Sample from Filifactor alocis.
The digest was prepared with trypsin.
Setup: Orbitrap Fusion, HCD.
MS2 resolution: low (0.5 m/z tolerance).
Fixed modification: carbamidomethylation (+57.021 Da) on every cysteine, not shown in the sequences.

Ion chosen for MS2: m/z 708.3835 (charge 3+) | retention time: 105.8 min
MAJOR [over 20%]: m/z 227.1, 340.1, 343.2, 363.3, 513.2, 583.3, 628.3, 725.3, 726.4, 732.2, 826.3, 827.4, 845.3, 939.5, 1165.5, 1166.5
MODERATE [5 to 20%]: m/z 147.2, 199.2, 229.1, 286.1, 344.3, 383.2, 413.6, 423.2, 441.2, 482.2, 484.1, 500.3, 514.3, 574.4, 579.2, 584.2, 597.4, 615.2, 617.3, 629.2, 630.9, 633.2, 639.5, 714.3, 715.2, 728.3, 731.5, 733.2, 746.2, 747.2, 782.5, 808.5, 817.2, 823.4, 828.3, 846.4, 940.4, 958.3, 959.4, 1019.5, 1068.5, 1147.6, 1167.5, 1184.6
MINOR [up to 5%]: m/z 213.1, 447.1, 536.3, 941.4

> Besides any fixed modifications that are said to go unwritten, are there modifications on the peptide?
The answer is no.

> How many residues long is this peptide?
20 residues long.

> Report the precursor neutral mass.
2122.129 Da, obtained as 3 × (m/z − 1.00728).

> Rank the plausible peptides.
IDGLTDMVIPELTPDGLPVK
P(correct): 99%

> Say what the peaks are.
147.2: y1
343.2: y3
513.2: y5
628.3: y6
725.3: y7
363.3: y7(2+)
826.3: y8
413.6: y8(2+)
939.5: y9
1068.5: y10
1165.5: y11
583.3: y11(2+)
286.1: b3
500.3: b5
615.2: b6
746.2: b7
845.3: b8
958.3: b9
1184.6: b11
808.5: y8-H2O
1147.6: y11-H2O
574.4: y11-H2O(2+)
630.9: y12-H2O(2+)
482.2: b5-H2O
728.3: b7-H2O
514.3: y5 13C
629.2: y6 13C
726.4: y7 13C
747.2: b7 13C
846.4: b8 13C
959.4: b9 13C
1166.5: y11 13C

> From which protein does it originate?
Cell surface protein (HMPREF0389_01230, D6GSZ3), residues 30 to 49.

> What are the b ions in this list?
b3, b5, b6, b7, b8, b9 and b11.

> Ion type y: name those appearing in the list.
y1, y3, y5, y6, y7, y8, y9, y10 and y11.

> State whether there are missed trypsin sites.
Count: 0.